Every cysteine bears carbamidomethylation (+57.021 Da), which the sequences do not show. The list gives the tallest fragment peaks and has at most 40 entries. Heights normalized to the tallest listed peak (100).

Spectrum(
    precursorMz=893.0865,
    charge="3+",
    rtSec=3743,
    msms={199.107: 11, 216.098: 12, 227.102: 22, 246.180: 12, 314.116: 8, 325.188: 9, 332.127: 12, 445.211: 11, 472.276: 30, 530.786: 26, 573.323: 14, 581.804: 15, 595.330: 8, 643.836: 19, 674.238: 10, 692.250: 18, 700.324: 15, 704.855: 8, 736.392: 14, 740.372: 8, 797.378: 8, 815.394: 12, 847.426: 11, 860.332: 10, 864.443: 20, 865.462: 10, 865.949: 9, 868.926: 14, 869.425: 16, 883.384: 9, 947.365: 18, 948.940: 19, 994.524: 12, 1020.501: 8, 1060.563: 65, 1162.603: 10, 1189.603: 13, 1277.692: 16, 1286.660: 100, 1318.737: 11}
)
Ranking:
1. TNAEEM[Oxidation]PASPSM[Oxidation]LPEPVQYTPEVK (99%)
Formula: C115H181N27O42S2 | Mass error: +2.9 ppm | Explained intensity: 72% | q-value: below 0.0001 | Observed mass: 2676.238 Da | Order not fixed by the main ion series: T1-N2, A3-M6, P7-A8, P10-L13, P16-V17, P21-E22, V23-K24
Explained peaks: 1286.660 y(11); 1060.563 y(9); 472.276 y(4); 530.786 y(9) 2+; 227.102 int PE; 864.443 y(7); 643.836 y(11) 2+; 692.250 b(6); 947.365 b(9); 736.392 y(6); 573.323 y(5); 1189.603 y(10); 332.127 int PSM[Oxidation]; 246.180 y(2); 216.098 b(2); 847.426 y(7)-NH3; 199.107 int TP; 445.211 int PSM[Oxidation]L; 674.238 b(6)-H2O; 860.332 b(8); 325.188 int PVQ; 865.949 y(15) 2+; 883.384 b(9)-CH4SO; 314.116 int PSM[Oxidation]-H2O

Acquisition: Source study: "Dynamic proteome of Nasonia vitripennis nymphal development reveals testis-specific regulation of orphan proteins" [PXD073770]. The sample analysed here came from Nasonia vitripennis. Digestion enzyme: trypsin. Source instrument: Q Exactive HF.